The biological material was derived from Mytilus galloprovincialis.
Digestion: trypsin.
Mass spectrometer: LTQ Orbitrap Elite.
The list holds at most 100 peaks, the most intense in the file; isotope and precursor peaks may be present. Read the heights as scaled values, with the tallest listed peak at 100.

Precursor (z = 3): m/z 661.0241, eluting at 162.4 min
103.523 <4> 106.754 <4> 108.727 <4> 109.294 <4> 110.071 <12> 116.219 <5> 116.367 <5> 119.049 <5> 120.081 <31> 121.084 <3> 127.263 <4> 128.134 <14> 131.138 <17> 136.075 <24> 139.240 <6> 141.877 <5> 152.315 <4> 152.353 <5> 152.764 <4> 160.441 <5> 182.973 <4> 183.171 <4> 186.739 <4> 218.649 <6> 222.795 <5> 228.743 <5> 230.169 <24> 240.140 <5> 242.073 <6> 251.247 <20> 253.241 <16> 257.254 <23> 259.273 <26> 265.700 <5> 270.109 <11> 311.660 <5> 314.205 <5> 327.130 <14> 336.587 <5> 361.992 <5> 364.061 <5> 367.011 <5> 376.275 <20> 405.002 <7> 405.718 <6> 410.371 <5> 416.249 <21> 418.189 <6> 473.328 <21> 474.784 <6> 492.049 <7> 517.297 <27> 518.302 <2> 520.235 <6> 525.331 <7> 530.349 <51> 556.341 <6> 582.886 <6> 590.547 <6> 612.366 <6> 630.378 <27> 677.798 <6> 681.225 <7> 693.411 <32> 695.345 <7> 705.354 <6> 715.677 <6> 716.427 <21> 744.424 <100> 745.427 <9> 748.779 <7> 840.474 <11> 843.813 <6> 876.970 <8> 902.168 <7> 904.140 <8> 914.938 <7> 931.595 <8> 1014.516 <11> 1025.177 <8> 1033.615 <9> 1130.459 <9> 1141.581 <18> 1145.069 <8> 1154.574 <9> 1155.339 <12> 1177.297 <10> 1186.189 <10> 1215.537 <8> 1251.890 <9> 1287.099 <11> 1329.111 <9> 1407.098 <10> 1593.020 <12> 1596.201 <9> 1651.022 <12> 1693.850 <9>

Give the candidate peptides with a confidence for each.
[TMT6plex]-WTLNPGDGAFYGPK[TMT6plex] - confident

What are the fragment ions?
m/z 120.081: imm(F)
m/z 121.084: imm(F) M+1
m/z 128.134: tag reporter
m/z 131.138: tag reporter
m/z 136.075: imm(Y)
m/z 230.169: cleaved tag
m/z 270.109: PGD internal
m/z 327.130: PGDG internal
m/z 376.275: y1
m/z 416.249: b1
m/z 473.328: y2
m/z 517.297: b2
m/z 518.302: b2 M+1
m/z 530.349: y3
m/z 612.366: b3-18
m/z 630.378: b3
m/z 693.411: y4
m/z 716.427: a4
m/z 744.424: b4
m/z 745.427: b4 M+1
m/z 840.474: y5
m/z 1141.581: b9

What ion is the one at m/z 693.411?
m/z 693.411 is labelled y4, which refers to the last 4 residues (YGPK), charge 1+.

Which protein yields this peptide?
threonine--tRNA ligase (MGAL_10B042601, A0A8B6C556), residues 536 to 549.

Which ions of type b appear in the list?
b1, b2, b3, b4 and b9.